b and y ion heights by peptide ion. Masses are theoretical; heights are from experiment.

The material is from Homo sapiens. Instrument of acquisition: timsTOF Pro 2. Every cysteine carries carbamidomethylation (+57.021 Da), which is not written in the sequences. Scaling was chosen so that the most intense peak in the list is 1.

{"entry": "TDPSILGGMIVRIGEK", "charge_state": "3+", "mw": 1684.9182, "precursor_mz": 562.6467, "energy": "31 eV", "data": [[333.177, 0.57, "y3"], [401.167, 1.00, "b4"], [501.792, 0.66, "y9++"], [530.303, 0.18, "y10++"], [586.845, 0.89, "y11++"], [602.362, 0.43, "y5"], [627.335, 0.32, "b6"], [643.387, 0.67, "y12++"], [686.903, 0.88, "y13++"], [701.430, 0.44, "y6"], [705.892, 0.41, "b14++"], [735.429, 0.54, "y14++"], [814.515, 0.69, "y7"], [1002.576, 0.38, "y9"], [1059.598, 0.52, "y10"], [1084.571, 0.30, "b11"], [1172.682, 0.06, "y11"], [1285.766, 0.23, "y12"]]}

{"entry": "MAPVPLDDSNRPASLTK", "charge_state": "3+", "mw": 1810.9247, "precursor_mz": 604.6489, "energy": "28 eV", "data": [[248.160, 0.07, "y2"], [300.138, 0.10, "b3"], [361.245, 0.03, "y3"], [399.206, 0.10, "b4"], [448.277, 0.04, "y4"], [487.275, 0.06, "y9++"], [544.788, 0.13, "y10++"], [602.302, 0.05, "y11++"], [616.366, 0.09, "y6"], [658.844, 0.08, "y12++"], [682.835, 0.04, "b13++"], [707.370, 1.00, "y13++"], [724.370, 0.06, "b7"], [756.904, 0.11, "y14++"], [772.468, 0.02, "y7"], [805.431, 0.37, "y15++"], [840.949, 0.08, "y16++"], [886.510, 0.02, "y8"], [973.543, 0.03, "y9"], [1088.569, 0.05, "y10"], [1203.596, 0.05, "y11"], [1316.680, 0.02, "y12"], [1413.733, 0.02, "y13"]]}

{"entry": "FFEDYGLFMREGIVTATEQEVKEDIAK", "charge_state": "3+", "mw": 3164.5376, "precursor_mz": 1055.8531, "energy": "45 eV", "data": [[331.234, 0.94, "y3"], [401.737, 0.88, "y7++"], [424.187, 0.56, "b3"], [530.288, 0.89, "y9++"], [539.214, 0.55, "b4"], [645.333, 0.93, "y11++"], [703.398, 0.50, "y6"], [731.375, 1.00, "y13++"], [746.832, 0.85, "b12++"], [759.298, 0.56, "b6"], [803.374, 0.22, "b13++"], [852.908, 0.81, "b14++"], [872.383, 0.72, "b7"], [930.483, 0.68, "y17++"], [989.474, 0.60, "b17++"], [1019.451, 0.45, "b8"], [1074.054, 0.16, "y19++"], [1118.025, 0.59, "b19++"], [1204.130, 0.47, "y21++"], [1232.641, 0.39, "y22++"], [1289.658, 0.50, "y11"], [1360.649, 0.78, "b23++"], [1360.695, 0.38, "y12"], [1371.686, 0.54, "y24++"], [1436.208, 0.72, "y25++"], [1461.743, 0.06, "y13"]]}

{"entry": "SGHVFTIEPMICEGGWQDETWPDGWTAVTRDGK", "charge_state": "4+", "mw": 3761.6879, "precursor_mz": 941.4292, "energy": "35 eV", "data": [[371.698, 0.40, "b7++"], [381.188, 0.37, "b4"], [424.235, 0.42, "y8++"], [436.219, 0.37, "b8++"], [484.745, 0.23, "b9++"], [528.257, 0.08, "b5"], [550.266, 0.48, "b10++"], [576.310, 0.05, "y5"], [606.808, 1.00, "b11++"], [629.304, 0.47, "b6"], [651.826, 0.50, "y12++"], [686.823, 0.56, "b12++"], [742.388, 0.21, "b7"], [744.865, 0.49, "y13++"], [751.344, 0.32, "b13++"], [779.855, 0.35, "b14++"], [795.389, 0.40, "y14++"], [808.366, 0.23, "b15++"], [871.431, 0.67, "b8"], [901.405, 0.35, "b16++"], [917.424, 0.30, "y16++"], [965.435, 0.90, "b17++"], [968.484, 0.29, "b9"], [981.453, 0.61, "y17++"], [1074.493, 0.28, "y18++"], [1087.469, 0.36, "b19++"], [1099.524, 0.48, "b10"], [1103.003, 0.33, "y19++"], [1131.514, 0.37, "y20++"], [1196.035, 0.33, "y21++"], [1212.608, 0.18, "b11"], [1231.033, 0.51, "b21++"], [1276.051, 0.64, "y22++"], [1302.644, 0.33, "y12"], [1332.593, 0.58, "y23++"], [1398.113, 0.38, "y24++"], [1446.639, 0.34, "y25++"], [1501.681, 0.04, "b13"], [1615.724, 0.10, "b15"]]}

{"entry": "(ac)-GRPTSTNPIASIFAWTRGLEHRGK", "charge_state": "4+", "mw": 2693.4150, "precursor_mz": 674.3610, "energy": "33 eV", "data": [[497.294, 0.15, "y4"], [527.299, 0.10, "y9++"], [562.788, 0.05, "b11++"], [619.330, 0.21, "b12++"], [620.339, 0.16, "y10++"], [626.337, 0.11, "y5"], [655.857, 0.12, "y11++"], [729.392, 0.26, "y12++"], [785.934, 0.15, "y13++"], [796.442, 0.08, "y7"], [821.423, 0.12, "b15++"], [829.450, 1.00, "y14++"], [864.968, 0.27, "y15++"], [921.510, 0.12, "y16++"], [966.500, 0.17, "b9"], [970.037, 0.16, "y17++"], [1239.671, 0.05, "y10"]]}

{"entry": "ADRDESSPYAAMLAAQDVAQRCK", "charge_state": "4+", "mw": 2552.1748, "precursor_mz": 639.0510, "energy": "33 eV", "data": [[429.683, 0.51, "b8++"], [458.199, 0.27, "b4"], [463.245, 0.59, "y3"], [511.215, 0.52, "b9++"], [546.733, 0.77, "b10++"], [573.788, 0.55, "y10++"], [582.252, 0.35, "b11++"], [630.330, 0.20, "y11++"], [662.340, 0.41, "y5"], [695.850, 0.84, "y12++"], [731.369, 0.60, "y13++"], [761.306, 0.48, "b7"], [761.409, 0.17, "y6"], [766.887, 1.00, "y14++"], [848.419, 0.55, "y15++"], [876.436, 0.05, "y7"], [1004.494, 0.27, "y8"], [1021.422, 0.28, "b9"], [1075.531, 0.22, "y9"], [1461.730, 0.43, "y13"]]}

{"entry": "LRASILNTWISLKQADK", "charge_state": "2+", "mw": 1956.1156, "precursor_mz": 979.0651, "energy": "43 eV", "data": [[461.235, 1.00, "y4"], [589.330, 0.65, "y5"], [702.414, 0.86, "y6"], [1168.684, 0.93, "b10"], [1189.658, 0.10, "y10"], [1368.800, 0.26, "b12"]]}